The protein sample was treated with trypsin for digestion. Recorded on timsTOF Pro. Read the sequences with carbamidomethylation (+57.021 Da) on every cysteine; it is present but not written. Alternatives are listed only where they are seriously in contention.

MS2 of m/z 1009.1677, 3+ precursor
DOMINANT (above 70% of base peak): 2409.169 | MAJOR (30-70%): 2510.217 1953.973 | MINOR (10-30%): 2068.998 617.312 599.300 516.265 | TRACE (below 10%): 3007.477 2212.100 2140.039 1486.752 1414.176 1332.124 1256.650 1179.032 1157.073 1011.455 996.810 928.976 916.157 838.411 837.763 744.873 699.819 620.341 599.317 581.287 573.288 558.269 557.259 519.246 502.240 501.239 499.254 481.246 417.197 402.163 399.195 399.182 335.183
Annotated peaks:
y12	1486.752
y16	1953.973
y17	2068.998
y18	2140.039
y21	2409.169
y22	2510.217
b4	417.197
b5	516.265
b6	617.312
b4-H2O	399.182
b6-H2O	599.300
Proposed peptides:
1. VTSEVTPTAADPPCITYTYLSHFDIVK: probable, 90%
Mods: only the fixed ones; Elemental formula: C137H209N31O44S; Calculated monoisotopic mass: 3024.4790 Da; Error: +0.7 ppm; Share of listed intensity explained: 74%; Cleavages seen: 7 of 26; Precursor neutral mass: 3024.481 Da